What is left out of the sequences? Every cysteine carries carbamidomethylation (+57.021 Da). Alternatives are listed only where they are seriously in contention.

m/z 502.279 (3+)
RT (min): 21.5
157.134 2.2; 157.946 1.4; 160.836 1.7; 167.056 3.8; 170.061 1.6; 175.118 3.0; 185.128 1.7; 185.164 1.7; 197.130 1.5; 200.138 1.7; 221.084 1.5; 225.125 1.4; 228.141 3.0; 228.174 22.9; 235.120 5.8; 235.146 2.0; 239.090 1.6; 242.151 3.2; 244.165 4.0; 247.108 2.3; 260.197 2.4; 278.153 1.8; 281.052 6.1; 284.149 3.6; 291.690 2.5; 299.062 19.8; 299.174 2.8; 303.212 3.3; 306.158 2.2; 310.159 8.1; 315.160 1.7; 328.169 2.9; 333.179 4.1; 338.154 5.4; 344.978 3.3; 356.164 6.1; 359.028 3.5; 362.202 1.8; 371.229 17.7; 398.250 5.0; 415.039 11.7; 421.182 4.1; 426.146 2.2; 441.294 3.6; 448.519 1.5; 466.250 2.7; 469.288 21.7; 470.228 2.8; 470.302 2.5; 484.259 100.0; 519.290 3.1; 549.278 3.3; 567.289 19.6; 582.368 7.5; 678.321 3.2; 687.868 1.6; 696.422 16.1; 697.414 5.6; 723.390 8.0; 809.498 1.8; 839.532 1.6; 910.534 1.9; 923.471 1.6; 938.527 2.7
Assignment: RLQALNLEPHADK
Match probability: 0.99
Modified residues: none
Calculated mass: 1503.8158 Da
Matched intensity: 27%
Bonds covered: 8 of 12
Organism: Equus caballus
Neutral mass: 1503.815 Da
Order taken from the database: R1-Q3, A11-K13
Annotated peaks: 235.146 -> b4(2+), 284.149 -> y5(2+), 291.690 -> b5(2+), 299.174 -> int(ALN), 306.158 -> int(PHA), 333.179 -> y3, 398.250 -> b3, 421.182 -> int(PHAD), 441.294 -> a4, 469.288 -> b4, 470.228 -> y4, 549.278 -> y5-18, 567.289 -> y5, 582.368 -> b5, 678.321 -> y6-18, 696.422 -> b6, 809.498 -> b7, 923.471 -> y8, 938.527 -> b8

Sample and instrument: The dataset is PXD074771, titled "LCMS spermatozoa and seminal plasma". Material from Equus caballus was analysed. The sample: material: spermatozoa (semen pellet). Peptides were generated by digestion with trypsin. The instrument was Q Exactive HF, and the fragmentation method was HCD.